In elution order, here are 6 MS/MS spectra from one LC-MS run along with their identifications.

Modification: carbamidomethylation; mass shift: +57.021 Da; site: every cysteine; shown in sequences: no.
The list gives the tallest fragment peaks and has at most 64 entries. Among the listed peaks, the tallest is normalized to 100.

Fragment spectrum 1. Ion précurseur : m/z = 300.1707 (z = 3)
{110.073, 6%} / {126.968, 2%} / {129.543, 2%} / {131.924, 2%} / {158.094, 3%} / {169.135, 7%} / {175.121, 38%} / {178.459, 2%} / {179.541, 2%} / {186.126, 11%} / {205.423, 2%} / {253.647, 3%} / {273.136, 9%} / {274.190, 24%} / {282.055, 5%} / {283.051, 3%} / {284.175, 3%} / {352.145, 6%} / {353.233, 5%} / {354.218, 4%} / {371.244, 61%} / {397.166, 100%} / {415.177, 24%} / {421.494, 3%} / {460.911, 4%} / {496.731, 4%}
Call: HYNIPVR (very likely, 90%)
Modifications: none
Chemical formula: C41H63N13O10
Calculated monoisotopic mass: 897.4821 Da
Intensity explained: 85%
Cleavages seen: 4 of 6
Protein: Ubiquitin thioesterase otulin (OTULIN, Q96BN8)
Explained peaks:
mz,ion
175.121,y1
274.190,y2
371.244,y3
186.126,y3^2
415.177,b3
158.094,y1-NH3
353.233,y3-H2O
354.218,y3-NH3
397.166,b3-H2O
273.136,a2
110.073,H immonium

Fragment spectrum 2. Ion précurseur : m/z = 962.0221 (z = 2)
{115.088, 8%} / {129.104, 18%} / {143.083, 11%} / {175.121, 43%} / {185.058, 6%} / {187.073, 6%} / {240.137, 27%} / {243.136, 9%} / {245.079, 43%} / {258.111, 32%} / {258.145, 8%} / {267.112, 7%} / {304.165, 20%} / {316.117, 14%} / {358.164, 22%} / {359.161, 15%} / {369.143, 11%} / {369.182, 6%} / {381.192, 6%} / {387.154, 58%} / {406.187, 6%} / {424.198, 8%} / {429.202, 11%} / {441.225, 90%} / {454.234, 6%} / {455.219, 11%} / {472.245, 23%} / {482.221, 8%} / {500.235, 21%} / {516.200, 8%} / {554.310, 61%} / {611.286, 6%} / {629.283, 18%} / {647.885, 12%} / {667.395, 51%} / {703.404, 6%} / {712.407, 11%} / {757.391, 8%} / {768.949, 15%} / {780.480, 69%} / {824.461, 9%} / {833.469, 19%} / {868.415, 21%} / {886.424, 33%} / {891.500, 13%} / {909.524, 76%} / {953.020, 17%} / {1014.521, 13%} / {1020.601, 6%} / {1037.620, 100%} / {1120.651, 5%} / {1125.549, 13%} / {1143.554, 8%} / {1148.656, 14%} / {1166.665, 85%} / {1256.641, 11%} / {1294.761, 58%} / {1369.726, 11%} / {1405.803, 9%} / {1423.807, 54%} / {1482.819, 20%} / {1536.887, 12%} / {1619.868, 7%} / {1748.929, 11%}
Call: AADEIEKEKELLIHER (near certain, 99%)
Modifications: none
Chemical formula: C83H139N23O29
Calculated monoisotopic mass: 1922.0109 Da
Intensity explained: 93%
Cleavages seen: 14 of 15
Protein: Ubiquitin thioesterase otulin (OTULIN, Q96BN8)
Explained peaks:
mz,ion
175.121,y1
304.165,y2
441.225,y3
554.310,y4
667.395,y5
780.480,y6
909.524,y7
1037.620,y8
1166.665,y9
1294.761,y10
647.885,y10^2
1423.807,y11
712.407,y11^2
1536.887,y12
768.949,y12^2
833.469,y13^2
143.083,b2
258.111,b3
387.154,b4
500.235,b5
629.283,b6
886.424,b8
1014.521,b9
1143.554,b10
1256.641,b11
1369.726,b12
1482.819,b13
1619.868,b14
1748.929,b15
424.198,y3-NH3
1020.601,y8-NH3
1148.656,y9-H2O
1405.803,y11-H2O
703.404,y11-H2O^2
824.461,y13-H2O^2
369.143,b4-H2O
868.415,b8-H2O
1125.549,b10-H2O
115.088,a2
359.161,a4
472.245,a5
953.020,prec-H2O^2
187.073,int(AD)
240.137,int(EK-H2O)
243.136,int(EI)
245.079,int(DE)
258.145,int(EK)
267.112,int(HE)
316.117,int(ADE)
358.164,int(DEI)
429.202,int(ADEI)

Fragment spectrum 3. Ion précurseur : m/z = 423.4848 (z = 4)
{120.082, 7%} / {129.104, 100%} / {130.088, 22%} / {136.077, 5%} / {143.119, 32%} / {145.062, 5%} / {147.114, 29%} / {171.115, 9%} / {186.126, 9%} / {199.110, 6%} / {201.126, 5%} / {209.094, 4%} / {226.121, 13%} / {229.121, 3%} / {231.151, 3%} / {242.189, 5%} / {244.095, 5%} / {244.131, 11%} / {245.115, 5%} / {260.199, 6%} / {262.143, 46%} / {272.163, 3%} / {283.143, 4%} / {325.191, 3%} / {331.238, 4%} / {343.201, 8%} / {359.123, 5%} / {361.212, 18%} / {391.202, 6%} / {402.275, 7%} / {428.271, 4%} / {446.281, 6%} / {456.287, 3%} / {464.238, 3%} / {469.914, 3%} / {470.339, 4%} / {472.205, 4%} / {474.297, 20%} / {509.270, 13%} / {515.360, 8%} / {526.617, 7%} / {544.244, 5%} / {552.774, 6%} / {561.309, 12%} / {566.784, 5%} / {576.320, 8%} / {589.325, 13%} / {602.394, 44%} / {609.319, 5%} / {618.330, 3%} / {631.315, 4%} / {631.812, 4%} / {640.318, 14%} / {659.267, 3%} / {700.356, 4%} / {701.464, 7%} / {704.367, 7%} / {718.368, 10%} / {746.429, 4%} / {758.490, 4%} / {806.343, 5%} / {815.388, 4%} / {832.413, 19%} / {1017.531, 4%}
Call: LGLKFDGKNEDLVDK (near certain, 99%)
Modifications: none
Chemical formula: C75H123N19O25
Calculated monoisotopic mass: 1689.8938 Da
Intensity explained: 72%
Cleavages seen: 13 of 14
Protein: Ubiquitin thioesterase otulin (OTULIN, Q96BN8)
Explained peaks:
mz,ion
147.114,y1
262.143,y2
361.212,y3
474.297,y4
589.325,y5
718.368,y6
832.413,y7
1017.531,y9
509.270,y9^2
566.784,y10^2
640.318,y11^2
704.367,y12^2
469.914,y12^3
526.617,y14^3
171.115,b2
325.191,b9^3
609.319,b11^2
129.104,y1-H2O
130.088,y1-NH3
244.131,y2-H2O
245.115,y2-NH3
343.201,y3-H2O
456.287,y4-H2O
700.356,y6-H2O
815.388,y7-NH3
631.315,y11-H2O^2
143.119,a2
186.126,int(GK)
201.126,int(DL-CO)
229.121,int(DL)
242.189,int(LK)
244.095,int(NE)
359.123,int(NED)
391.202,int(KFD)
446.281,int(GLKF)
120.082,F immonium
631.812,y11-H2O^2+i

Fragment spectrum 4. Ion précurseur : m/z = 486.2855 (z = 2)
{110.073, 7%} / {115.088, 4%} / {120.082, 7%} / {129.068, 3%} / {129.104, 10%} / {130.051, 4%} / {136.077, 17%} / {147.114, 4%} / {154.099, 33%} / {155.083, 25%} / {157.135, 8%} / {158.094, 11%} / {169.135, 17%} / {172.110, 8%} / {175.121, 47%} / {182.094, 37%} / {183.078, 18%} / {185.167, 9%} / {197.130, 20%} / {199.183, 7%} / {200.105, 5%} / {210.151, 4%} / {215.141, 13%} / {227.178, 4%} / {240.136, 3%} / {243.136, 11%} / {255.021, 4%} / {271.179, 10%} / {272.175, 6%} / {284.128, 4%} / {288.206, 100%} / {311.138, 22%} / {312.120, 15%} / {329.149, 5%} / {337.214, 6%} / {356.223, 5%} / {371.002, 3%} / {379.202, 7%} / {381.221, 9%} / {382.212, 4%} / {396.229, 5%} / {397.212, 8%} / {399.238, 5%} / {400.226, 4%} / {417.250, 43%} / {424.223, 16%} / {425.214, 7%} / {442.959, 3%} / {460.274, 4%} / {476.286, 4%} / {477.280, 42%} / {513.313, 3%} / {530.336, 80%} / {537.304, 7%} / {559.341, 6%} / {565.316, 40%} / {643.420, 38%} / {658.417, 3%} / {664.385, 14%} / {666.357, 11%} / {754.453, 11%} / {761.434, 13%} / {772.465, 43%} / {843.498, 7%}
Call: [+43.0058]-RELIELR (very likely, 85%)
Modifications: carbamylation on the N-terminus
Chemical formula: C41H74N14O13
Calculated monoisotopic mass: 970.5560 Da
Intensity explained: 50%
Cleavages seen: 6 of 6
Explained peaks:
mz,ion
175.121,y1
288.206,y2
417.250,y3
530.336,y4
643.420,y5
772.465,y6
158.094,y1-NH3
271.179,y2-NH3
399.238,y3-H2O
400.226,y3-NH3
513.313,y4-NH3
754.453,y6-H2O
477.280,prec-H2O^2
199.183,int(LI-CO)
215.141,int(EL-CO)
227.178,int(LI)
243.136,int(EL)
356.223,int(ELI)

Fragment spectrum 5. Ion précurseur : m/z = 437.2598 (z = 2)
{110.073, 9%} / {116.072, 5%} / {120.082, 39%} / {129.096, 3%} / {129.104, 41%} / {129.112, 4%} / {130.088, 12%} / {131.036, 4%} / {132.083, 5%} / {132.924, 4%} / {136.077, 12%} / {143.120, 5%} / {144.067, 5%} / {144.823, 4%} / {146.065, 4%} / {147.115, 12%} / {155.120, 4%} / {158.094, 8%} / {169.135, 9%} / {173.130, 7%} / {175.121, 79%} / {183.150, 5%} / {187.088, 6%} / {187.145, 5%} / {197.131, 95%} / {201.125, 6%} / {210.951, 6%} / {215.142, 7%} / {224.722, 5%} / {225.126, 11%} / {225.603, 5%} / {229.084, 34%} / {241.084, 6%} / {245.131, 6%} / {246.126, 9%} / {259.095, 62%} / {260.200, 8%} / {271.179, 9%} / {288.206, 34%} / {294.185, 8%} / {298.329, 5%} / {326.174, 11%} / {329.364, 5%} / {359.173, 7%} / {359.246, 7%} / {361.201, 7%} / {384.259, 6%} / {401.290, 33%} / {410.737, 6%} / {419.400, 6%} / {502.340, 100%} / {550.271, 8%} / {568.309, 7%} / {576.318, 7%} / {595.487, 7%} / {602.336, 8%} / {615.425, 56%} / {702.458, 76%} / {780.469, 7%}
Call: [+42.0106]-ESLTLLR (near certain, 99%)
Modifications: acetylation on the N-terminus
Chemical formula: C38H68N10O13
Calculated monoisotopic mass: 872.4967 Da
Intensity explained: 61%
Cleavages seen: 6 of 6
Protein: Ubiquitin thioesterase otulin (OTULIN, Q96BN8)
Explained peaks:
mz,ion
175.121,y1
288.206,y2
401.290,y3
502.340,y4
615.425,y5
702.458,y6
259.095,b2
158.094,y1-NH3
271.179,y2-NH3
241.084,b2-H2O
568.309,b5-H2O
144.067,a1
173.130,int(SL-CO)
187.145,int(LT-CO)
197.131,int(LT-H2O)
201.125,int(SL)
215.142,int(LT)

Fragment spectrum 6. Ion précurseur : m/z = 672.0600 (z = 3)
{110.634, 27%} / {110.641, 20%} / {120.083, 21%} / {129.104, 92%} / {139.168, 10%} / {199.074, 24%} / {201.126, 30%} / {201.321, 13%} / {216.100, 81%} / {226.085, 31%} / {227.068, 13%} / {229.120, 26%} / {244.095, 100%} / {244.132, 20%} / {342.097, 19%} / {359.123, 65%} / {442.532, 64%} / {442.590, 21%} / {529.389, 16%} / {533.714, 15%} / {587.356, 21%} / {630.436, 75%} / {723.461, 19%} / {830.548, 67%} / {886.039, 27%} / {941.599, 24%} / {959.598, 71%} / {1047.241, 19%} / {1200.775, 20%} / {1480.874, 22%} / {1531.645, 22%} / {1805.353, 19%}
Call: NEDLVDKIKESLTLLRK (very likely, 90%)
Modifications: none
Chemical formula: C88H156N24O29
Calculated monoisotopic mass: 2013.1470 Da
Intensity explained: 70%
Cleavages seen: 7 of 16
Protein: Ubiquitin thioesterase otulin (OTULIN, Q96BN8)
Explained peaks:
mz,ion
529.389,y4
630.436,y5
830.548,y7
959.598,y8
1200.775,y10
886.039,y15^2
244.095,b2
359.123,b3
129.104,y1-H2O
941.599,y8-H2O
226.085,b2-H2O
227.068,b2-NH3
342.097,b3-NH3
216.100,a2
201.126,int(SL)
229.120,int(DL)
244.132,int(DK)

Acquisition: Sampled organism(s): Homo sapiens. The digestion used trypsin. Fragmentation by HCD.